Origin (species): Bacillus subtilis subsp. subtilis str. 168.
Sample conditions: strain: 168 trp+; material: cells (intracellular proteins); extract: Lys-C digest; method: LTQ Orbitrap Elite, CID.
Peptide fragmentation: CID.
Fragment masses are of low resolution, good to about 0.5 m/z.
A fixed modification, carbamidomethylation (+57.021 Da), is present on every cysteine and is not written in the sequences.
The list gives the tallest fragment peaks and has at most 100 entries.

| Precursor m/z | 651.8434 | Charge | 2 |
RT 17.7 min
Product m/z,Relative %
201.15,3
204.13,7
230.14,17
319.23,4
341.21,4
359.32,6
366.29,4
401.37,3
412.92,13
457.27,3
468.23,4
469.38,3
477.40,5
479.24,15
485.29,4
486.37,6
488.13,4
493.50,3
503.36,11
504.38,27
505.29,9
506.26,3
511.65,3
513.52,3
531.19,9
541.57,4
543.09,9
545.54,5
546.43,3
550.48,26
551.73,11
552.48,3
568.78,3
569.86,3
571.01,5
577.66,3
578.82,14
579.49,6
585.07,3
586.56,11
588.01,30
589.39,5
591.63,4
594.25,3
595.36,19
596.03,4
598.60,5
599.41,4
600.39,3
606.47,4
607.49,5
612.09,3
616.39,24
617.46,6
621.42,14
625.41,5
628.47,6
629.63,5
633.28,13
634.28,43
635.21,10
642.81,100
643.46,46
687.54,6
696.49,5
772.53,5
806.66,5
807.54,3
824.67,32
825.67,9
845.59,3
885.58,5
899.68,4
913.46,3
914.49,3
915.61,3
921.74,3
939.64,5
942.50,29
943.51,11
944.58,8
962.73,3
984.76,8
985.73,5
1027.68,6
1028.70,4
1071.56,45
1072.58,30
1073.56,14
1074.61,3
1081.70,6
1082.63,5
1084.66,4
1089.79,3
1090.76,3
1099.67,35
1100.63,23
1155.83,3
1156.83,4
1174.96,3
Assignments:
- b2, 201.15
- y2, 204.13
- y3, 319.23
- y4-NH3, 401.37
- y7++, 412.92
- b4, 479.24
- y5, 531.19
- y9-H2O++, 543.09
- b9++, 550.48
- y9++, 551.73
- b10++, 578.82
- y10-H2O++, 586.56
- y10++, 595.36
- b5, 616.39
- b5 M+1, 617.46
- prec-H2O++, 642.81
- y6, 687.54
- b6, 772.53
- y7, 824.67
- y7 M+1, 825.67
- b7, 885.58
- y8, 939.64
- b8, 984.76
- b8 M+1, 985.73
- b9-H2O, 1081.70
- y9-H2O, 1084.66
- b9, 1099.67
- b9 M+1, 1100.63
Top candidate: LSYDHRIVDGK - 0.99
Precursor mass error: -0.4 ppm; Explained intensity: 42%; Backbone bonds with an ion: 10 of 10; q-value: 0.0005; Species: Bacillus subtilis; Measured neutral mass: 1301.672 Da; Specificity: one end was not made by the enzyme; Residues whose order the peaks leave open: none